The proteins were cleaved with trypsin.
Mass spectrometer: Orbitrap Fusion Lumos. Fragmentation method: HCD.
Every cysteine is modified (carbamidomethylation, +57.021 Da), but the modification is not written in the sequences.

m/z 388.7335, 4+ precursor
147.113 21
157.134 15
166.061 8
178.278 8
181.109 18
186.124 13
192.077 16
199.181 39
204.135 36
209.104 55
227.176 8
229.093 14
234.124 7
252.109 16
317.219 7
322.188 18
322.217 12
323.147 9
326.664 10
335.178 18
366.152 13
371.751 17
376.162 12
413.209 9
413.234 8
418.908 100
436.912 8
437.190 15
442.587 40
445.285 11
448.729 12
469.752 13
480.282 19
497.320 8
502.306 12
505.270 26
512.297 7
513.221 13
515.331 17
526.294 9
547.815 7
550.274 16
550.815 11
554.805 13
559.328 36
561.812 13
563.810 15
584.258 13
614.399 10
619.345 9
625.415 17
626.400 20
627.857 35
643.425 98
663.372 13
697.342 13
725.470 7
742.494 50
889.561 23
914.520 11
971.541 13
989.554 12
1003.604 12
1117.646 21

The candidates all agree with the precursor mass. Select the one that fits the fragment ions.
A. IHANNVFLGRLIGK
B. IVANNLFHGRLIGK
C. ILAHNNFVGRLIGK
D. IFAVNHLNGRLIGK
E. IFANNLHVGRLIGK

Candidate C, ILAHNNFVGRLIGK. Matched ions (b and y): 9 for A, 7 for B, 20 for C, 7 for D and 9 for E.

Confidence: near certain, 99%
Interpreted peaks: y_1+ 147.113 | y_2+ 204.135 | y_3+ 317.219 | y_6+ 643.425 | y_6++ 322.217 | y_7+ 742.494 | y_7++ 371.751 | y_8+ 889.561 | y_8++ 445.285 | y_9+ 1003.604 | y_9++ 502.306 | y_10+ 1117.646 | y_10++ 559.328 | y_11++ 627.857 | y_11+++ 418.908 | y_12++ 663.372 | y_12+++ 442.587 | y_13+++ 480.282 | b_2+ 227.176 | b_10++ 561.812 | y_2-H2O+ 186.124 | y_6-NH3+ 626.400 | y_7-NH3+ 725.470 | y_10-NH3++ 550.815 | y_11-NH3++ 619.345 | a_2+ 199.181 | AH-CO internal 181.109 | AH internal 209.104 | NN internal 229.093 | HN internal 252.109 | LAH internal 322.188 | AHN internal 323.147 | HNN internal 366.152 | NNF internal 376.162 | AHNN internal 437.190 | HNNF internal 513.221